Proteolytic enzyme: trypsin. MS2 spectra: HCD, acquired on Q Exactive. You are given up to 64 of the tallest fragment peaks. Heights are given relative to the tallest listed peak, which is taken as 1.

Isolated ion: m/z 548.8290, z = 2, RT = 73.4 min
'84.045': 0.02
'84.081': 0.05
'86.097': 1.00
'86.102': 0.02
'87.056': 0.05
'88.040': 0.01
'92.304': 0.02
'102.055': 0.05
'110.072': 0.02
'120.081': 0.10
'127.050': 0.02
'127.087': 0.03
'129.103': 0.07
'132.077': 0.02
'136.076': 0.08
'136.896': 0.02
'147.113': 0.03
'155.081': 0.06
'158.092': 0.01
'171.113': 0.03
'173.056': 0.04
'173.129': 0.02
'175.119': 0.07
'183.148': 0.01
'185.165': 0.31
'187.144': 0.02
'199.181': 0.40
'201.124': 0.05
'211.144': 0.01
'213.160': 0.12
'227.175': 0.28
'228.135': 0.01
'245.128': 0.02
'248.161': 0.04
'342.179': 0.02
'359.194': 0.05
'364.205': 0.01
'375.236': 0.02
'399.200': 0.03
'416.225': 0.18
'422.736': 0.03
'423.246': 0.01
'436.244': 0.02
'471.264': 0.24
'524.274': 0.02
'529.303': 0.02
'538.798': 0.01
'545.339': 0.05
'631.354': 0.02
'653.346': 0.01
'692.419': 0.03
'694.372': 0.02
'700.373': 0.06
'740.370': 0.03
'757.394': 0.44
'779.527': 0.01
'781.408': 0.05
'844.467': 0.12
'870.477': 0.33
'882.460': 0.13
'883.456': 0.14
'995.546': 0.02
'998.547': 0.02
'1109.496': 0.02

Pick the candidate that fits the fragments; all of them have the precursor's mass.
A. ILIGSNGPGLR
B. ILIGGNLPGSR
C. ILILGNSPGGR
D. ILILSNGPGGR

Candidate B: ILIGGNLPGSR.

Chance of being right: 99%
Interpreted peaks:
* 175.12 = y1
* 416.23 = y4
* 529.30 = y5
* 700.37 = y7
* 757.39 = y8
* 870.48 = y9
* 227.18 = b2
* 158.09 = y1-NH3
* 245.13 = y2-NH3
* 399.20 = y4-NH3
* 342.18 = y7-NH3 2+
* 740.37 = y8-NH3
* 199.18 = a2
* 127.09 = PG-CO internal
* 155.08 = PG internal
* 171.11 = IG internal
* 183.15 = LP-CO internal
* 211.14 = LP internal
* 228.14 = NL internal
* 86.10 = imm L/I
* 87.06 = imm N